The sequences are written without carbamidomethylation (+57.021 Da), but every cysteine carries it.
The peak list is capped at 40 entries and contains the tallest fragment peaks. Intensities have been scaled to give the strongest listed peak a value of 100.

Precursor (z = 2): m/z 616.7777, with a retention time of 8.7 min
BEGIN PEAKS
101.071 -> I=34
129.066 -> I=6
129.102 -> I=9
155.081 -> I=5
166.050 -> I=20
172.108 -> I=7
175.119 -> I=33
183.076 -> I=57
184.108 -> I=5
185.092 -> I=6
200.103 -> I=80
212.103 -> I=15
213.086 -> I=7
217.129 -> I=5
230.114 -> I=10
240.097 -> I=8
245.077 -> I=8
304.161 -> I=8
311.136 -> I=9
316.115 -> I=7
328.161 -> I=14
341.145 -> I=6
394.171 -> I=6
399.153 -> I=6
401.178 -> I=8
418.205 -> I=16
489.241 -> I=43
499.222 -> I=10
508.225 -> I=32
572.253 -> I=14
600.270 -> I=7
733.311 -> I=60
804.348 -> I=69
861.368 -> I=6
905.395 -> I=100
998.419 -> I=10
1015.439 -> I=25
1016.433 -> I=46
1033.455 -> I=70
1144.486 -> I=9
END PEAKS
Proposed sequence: AQQTADEANER
Conf.: 99%
PTMs: none
Monoisotopic mass: 1231.5429 Da
Share of listed intensity explained: 87%
Cleavages seen: 8 of 10
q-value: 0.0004
Neutral mass: 1231.541 Da
Residues the ladder does not order: A1-Q2, D6-E7
Peaks accounted for: 101.071: immonium Q; 172.108: a2; 175.119: y1; 183.076: b2-NH3; 200.103: b2; 212.103: int. QT-H2O; 230.114: int. QT; 245.077: int. DE; 304.161: y2; 311.136: b3-NH3; 316.115: int. ADE; 328.161: b3; 401.178: y3-NH3; 418.205: y3; 489.241: y4; 508.225: y9-H2O²⁺; 572.253: y10-H2O²⁺; 600.270: y5-H2O; 733.311: y6; 804.348: y7; 905.395: y8; 1015.439: y9-H2O; 1016.433: y9-NH3; 1033.455: y9; 1144.486: y10-NH3

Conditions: Digested with trypsin. Peptides were fragmented with HCD and the spectra were recorded on Q Exactive.